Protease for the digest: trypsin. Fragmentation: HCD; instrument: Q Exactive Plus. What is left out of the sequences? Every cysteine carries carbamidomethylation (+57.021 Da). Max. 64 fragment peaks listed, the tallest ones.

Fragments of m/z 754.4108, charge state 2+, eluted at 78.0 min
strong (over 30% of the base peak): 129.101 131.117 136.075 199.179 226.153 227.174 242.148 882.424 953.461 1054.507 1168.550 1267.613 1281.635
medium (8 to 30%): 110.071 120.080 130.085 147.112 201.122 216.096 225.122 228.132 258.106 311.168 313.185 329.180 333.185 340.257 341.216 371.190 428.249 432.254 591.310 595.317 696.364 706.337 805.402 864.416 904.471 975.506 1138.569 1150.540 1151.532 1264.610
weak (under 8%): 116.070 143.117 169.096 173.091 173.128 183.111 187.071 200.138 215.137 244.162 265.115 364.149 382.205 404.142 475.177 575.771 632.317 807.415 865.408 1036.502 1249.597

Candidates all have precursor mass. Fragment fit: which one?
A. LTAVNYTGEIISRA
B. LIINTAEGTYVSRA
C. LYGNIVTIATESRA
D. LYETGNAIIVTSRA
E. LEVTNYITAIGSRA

Result: B, LIINTAEGTYVSRA.

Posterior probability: 99%
Assigned peaks:
immonium Y: 136.075
internal-TA: 173.091
internal-EG: 187.071
a2: 199.179
internal-IN-CO: 200.138
internal-NT: 216.096
b2: 227.174
internal-IN: 228.132
internal-AEG: 258.106
internal-TY: 265.115
internal-INT-H2O: 311.168
internal-INT: 329.180
y3: 333.185
b3: 340.257
y4: 432.254
y11-H2O++: 575.771
y5: 595.317
y12-H2O++: 632.317
y6: 696.364
y8-H2O: 864.416
y8: 882.424
y9: 953.461
y10-H2O: 1036.502
y10: 1054.507
y11-H2O: 1150.540
y11-NH3: 1151.532
y11: 1168.550
y12-NH3: 1264.610
y12: 1281.635
Probable co-eluting peptide: LQEYAVVDYSPKP (2+), giving y1 116.070, b2 242.148, y2 244.162, y3 341.216, b3 371.190, y4 428.249, y5 591.310, y6 706.337, y7 805.402, y8 904.471, y9 975.506, y10 1138.569, y11 1267.613